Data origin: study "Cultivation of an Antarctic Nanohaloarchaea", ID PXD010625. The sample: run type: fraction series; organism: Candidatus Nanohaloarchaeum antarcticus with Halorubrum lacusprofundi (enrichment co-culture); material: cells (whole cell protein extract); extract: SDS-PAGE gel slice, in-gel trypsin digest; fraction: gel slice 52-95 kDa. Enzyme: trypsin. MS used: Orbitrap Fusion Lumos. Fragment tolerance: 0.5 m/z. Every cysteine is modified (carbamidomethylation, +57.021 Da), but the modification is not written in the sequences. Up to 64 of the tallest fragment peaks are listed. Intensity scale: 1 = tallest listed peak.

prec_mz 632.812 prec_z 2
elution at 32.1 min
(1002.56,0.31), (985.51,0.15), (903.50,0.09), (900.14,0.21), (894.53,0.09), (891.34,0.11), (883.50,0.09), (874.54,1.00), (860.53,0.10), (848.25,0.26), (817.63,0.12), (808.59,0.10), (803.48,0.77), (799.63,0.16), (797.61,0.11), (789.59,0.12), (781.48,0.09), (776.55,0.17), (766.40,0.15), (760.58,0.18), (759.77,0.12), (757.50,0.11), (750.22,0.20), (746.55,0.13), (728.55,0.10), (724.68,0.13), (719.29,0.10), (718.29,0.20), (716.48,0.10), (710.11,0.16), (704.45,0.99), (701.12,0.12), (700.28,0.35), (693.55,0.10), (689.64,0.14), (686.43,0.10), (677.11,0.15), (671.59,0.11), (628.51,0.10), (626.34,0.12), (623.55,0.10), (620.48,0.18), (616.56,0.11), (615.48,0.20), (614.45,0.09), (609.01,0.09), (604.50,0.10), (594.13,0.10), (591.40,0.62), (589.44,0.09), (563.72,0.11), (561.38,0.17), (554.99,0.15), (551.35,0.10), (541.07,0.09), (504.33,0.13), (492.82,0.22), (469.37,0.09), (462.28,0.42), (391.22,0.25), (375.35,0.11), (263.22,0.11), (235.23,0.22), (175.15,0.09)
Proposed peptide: DFQAVISEEAR
Confidence: 99%
Modifications: none
Chemical formula: C54H85N15O20
Monoisotopic mass: 1263.6095 Da
Matched intensity: 44%
Cleavages seen: 8 of 10
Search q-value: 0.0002
Precursor neutral mass: 1263.609 Da
Annotated peaks:
(1002.56,0.31) y9, (985.51,0.15) ?, (903.50,0.09) ?, (900.14,0.21) ?, (894.53,0.09) ?, (891.34,0.11) ?, (883.50,0.09) ?, (874.54,1.00) y8, (860.53,0.10) ?, (848.25,0.26) ?, (817.63,0.12) ?, (808.59,0.10) ?, (803.48,0.77) y7, (799.63,0.16) ?, (797.61,0.11) ?, (789.59,0.12) ?, (781.48,0.09) ?, (776.55,0.17) ?, (766.40,0.15) ?, (760.58,0.18) ?, (759.77,0.12) ?, (757.50,0.11) ?, (750.22,0.20) ?, (746.55,0.13) ?, (728.55,0.10) ?, (724.68,0.13) ?, (719.29,0.10) ?, (718.29,0.20) ?, (716.48,0.10) ?, (710.11,0.16) ?, (704.45,0.99) y6, (701.12,0.12) ?, (700.28,0.35) ?, (693.55,0.10) ?, (689.64,0.14) ?, (686.43,0.10) y6-H2O, (677.11,0.15) ?, (671.59,0.11) ?, (628.51,0.10) ?, (626.34,0.12) ?, (623.55,0.10) ?, (620.48,0.18) ?, (616.56,0.11) ?, (615.48,0.20) ?, (614.45,0.09) ?, (609.01,0.09) ?, (604.50,0.10) ?, (594.13,0.10) ?, (591.40,0.62) y5, (589.44,0.09) ?, (563.72,0.11) ?, (561.38,0.17) b5, (554.99,0.15) ?, (551.35,0.10) ?, (541.07,0.09) ?, (504.33,0.13) y4, (492.82,0.22) ?, (469.37,0.09) ?, (462.28,0.42) b4, (391.22,0.25) b3, (375.35,0.11) y3, (263.22,0.11) b2, (235.23,0.22) a2, (175.15,0.09) y1